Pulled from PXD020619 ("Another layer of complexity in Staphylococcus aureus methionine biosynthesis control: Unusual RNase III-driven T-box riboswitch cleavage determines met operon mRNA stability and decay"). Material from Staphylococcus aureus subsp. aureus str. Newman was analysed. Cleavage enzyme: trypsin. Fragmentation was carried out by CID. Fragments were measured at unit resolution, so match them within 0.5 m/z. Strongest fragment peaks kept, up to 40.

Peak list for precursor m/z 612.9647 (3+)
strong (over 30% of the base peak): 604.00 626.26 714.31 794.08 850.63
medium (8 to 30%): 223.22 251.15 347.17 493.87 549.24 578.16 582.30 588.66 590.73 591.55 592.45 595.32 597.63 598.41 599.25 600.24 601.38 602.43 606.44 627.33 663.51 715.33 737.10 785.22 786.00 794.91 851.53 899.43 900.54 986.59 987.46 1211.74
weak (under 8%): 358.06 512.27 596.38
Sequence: HLNFNPQSK(cam)DYFNR
Posterior probability: 0.85
Next best: another sequence or form (prob. 0.15)
Molecular formula: C82H117N25O24; Precursor error: +1.1 ppm; Cleavages seen: 9 of 13; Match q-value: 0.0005; Taxon: Staphylococcus aureus; Observed mass: 1835.872 Da; Residues whose order the peaks leave open: P6-Q7, Y11-R14
Peak identities:
794.08	y12++
850.63	y13++
626.26	b5+
714.31	y5+
986.59	y7+
606.44	y9++
251.15	b2+
599.25	y4+
737.10	y11++
663.51	y10++
987.46	y7+ 13C
715.33	y5+ 13C
493.87	y7++
600.24	y4+ 13C
627.33	b5+ 13C
582.30	y4-NH3+
899.43	y6+
223.22	a2+
347.17	b3-H2O+
358.06	y5++
512.27	b4+